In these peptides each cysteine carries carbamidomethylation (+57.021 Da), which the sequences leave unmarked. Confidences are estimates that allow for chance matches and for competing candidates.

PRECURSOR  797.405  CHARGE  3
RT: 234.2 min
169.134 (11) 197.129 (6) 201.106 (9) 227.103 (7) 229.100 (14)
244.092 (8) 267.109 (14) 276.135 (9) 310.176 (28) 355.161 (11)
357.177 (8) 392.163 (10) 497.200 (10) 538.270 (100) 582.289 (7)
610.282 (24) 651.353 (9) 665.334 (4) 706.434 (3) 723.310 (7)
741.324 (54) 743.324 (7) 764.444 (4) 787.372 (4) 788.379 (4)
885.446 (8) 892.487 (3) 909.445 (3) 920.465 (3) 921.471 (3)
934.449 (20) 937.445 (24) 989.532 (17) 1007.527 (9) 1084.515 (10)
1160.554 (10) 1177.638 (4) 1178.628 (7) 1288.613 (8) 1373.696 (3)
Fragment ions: 310.176 = y2 +YK; 538.270 = y4 +PM; 651.353 = y5 +I; 764.444 = y6 +L; 1007.527 = y8 +NE; 1177.638 = y10 +GL; 267.109 = b2 +HE; 497.200 = b4 +TE; 610.282 = b5 +I; 741.324 = b6 +M; 937.445 = b8 +PV; 1084.515 = b9 +F; 723.310 = b6-H2O; 582.289 = a5; 169.134 = PV-CO internal; 197.129 = PV internal; 201.106 = MP-CO internal; 229.100 = MP internal; 244.092 = NE internal; 276.135 = FQ internal; 357.177 = LNE internal; 392.163 = PMY internal
Candidate: HETEIMPVFQGLNELIPMYK isolated at M+1
Certainty: 0.90
Modified residues: none
Calculated monoisotopic mass: 2388.1858 Da
Protein match: Endoplasmic reticulum aminopeptidase 1 (ERAP1, Q9NZ08)
Location: 666-685
Residues whose order the peaks leave open: H1-E2, T3-E4, P7-V8, G11-L12, N13-E14, P17-M18, Y19-K20

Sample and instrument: Sample origin: Homo sapiens. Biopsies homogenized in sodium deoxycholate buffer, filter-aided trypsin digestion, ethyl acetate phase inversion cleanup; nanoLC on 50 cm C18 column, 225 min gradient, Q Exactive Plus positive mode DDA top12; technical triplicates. Experimental condition: material: colon mucosa biopsy; clinical group: rheumatoid arthritis, gastrointestinal healthy; method: label-free LC-MS/MS, Q Exactive Plus, positive DDA. The digesting enzyme was trypsin. The method of fragmentation was HCD.